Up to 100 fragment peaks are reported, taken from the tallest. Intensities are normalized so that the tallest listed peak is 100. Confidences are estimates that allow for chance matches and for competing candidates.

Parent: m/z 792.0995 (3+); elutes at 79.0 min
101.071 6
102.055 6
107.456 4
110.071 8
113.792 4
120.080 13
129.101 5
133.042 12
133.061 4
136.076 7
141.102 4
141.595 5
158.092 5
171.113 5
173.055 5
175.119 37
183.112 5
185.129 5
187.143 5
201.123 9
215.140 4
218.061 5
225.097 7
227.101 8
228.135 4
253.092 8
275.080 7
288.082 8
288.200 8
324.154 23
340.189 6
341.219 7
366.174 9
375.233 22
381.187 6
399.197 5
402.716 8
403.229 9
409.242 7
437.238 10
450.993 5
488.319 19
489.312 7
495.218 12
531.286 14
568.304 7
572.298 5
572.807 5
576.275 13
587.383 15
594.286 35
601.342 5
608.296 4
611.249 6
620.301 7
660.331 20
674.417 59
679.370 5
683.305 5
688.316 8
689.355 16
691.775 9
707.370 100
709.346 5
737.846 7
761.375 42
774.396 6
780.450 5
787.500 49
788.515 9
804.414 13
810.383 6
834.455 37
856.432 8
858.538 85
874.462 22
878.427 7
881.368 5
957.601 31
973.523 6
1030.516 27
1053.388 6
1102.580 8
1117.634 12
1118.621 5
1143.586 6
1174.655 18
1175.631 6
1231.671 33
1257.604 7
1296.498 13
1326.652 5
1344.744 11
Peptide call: N(deam)HLEVLPPEIGGC(cam)VALSVLSLR
P(correct): 0.98
Modifications: deamidation on N1 and carbamidomethylation on C13
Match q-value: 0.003
Ion assignments: 175.119 -> y1, 288.200 -> y2, 375.233 -> y3, 488.319 -> y4, 587.383 -> y5, 674.417 -> y6, 787.500 -> y7, 858.538 -> y8, 957.601 -> y9, 1117.634 -> y10, 1174.655 -> y11, 1231.671 -> y12, 1344.744 -> y13, 834.455 -> y16 2+, 253.092 -> b2, 366.174 -> b3, 495.218 -> b4, 594.286 -> b5, 707.370 -> b6, 804.414 -> b7, 402.716 -> b7 2+, 1030.516 -> b9, 1143.586 -> b10, 572.298 -> b10 2+, 709.346 -> b13 2+, 158.092 -> y1-NH3, 576.275 -> b5-H2O, 689.355 -> b6-H2O, 225.097 -> a2, 679.370 -> a6, 171.113 -> int IG, 183.112 -> int LS-H2O, 185.129 -> int AL, 201.123 -> int LS, 218.061 -> int GC(cam), 227.101 -> int PE, 228.135 -> int IGG, 275.080 -> int GGC(cam), 324.154 -> int PPE, 340.189 -> int PEI, 437.238 -> int LPPE, 102.055 -> imm E, 110.071 -> imm H, 133.042 -> imm C(cam), 572.807 -> b10 2+ iso1, 788.515 -> y7 iso1, 1118.621 -> y10 iso1

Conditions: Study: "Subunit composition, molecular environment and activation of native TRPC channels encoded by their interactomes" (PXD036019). The study covers Mus musculus and Rattus norvegicus. The enzyme used for digestion was trypsin.